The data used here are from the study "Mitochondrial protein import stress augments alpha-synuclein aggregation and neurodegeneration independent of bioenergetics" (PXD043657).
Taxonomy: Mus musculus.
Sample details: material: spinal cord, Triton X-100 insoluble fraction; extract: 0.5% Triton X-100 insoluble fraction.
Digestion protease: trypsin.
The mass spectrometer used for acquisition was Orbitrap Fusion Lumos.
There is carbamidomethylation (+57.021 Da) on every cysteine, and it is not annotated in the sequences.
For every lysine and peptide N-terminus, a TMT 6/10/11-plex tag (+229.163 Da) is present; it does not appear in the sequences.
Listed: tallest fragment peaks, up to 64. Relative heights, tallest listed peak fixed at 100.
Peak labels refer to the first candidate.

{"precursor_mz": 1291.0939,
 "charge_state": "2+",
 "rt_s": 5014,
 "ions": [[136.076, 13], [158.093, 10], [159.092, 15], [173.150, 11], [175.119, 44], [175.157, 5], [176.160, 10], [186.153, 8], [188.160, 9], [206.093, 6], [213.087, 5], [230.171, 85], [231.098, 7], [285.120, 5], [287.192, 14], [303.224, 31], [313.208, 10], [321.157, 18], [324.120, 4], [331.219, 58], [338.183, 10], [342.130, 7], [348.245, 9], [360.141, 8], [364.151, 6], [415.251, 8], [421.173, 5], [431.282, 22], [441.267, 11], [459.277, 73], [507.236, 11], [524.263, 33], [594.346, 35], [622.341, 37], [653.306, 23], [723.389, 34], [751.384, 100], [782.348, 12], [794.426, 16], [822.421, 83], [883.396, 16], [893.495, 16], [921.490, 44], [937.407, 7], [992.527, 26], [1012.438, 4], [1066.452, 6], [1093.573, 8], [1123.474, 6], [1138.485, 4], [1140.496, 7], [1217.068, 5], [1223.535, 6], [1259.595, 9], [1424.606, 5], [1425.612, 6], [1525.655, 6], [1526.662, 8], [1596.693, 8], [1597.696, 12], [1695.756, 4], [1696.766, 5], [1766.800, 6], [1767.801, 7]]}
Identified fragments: 175.12 is y1 +R; 338.18 is y2 +Y; 524.26 is y3 +W; 653.31 is y4 +E; 782.35 is y5 +E; 883.40 is y6 +T; 1012.44 is y7 +E; 1140.50 is y8 +Q; 331.22 is b1 +T; 459.28 is b2 +Q; 622.34 is b3 +Y; 751.38 is b4 +E; 822.42 is b5 +A; 921.49 is b6 +V; 992.53 is b7 +A; 1093.57 is b8 +T; 158.09 is y1-17; 321.16 is y2-17; 507.24 is y3-17; 1123.47 is y8-17; 1223.54 is y9-64; 1424.61 is y11-64; 1525.66 is y12-64; 1596.69 is y13-64; 1695.76 is y14-64; 1766.80 is y15-64; 441.27 is b2-18; 303.22 is a1; 431.28 is a2; 594.35 is a3; 723.39 is a4; 794.43 is a5; 893.50 is a6; 213.09 is internal ET-18; 231.10 is internal ET; 342.13 is internal ETE-18; 360.14 is internal ETE; 364.15 is internal YEA; 421.17 is internal QYE; 136.08 is immonium Y; 159.09 is immonium W; 230.17 is cleaved tag; 1425.61 is y11-64 13C; 1526.66 is y12-64 13C; 1597.70 is y13-64 13C; 1696.77 is y14-64 13C; 1767.80 is y15-64 13C
Top hit: TQYEAVATSNM[Oxidation]QETEEWYR
Estimated confidence: almost certain, 99%
Formula: C108[13C]4H166N27[15N]O40S
Monoisotopic mass: 2580.1641 Da
Share of listed intensity explained: 89%
Bonds covered: 16 of 18
Species: Mus musculus
Measured neutral mass: 2580.173 Da
Residues the ladder does not order: S9-M11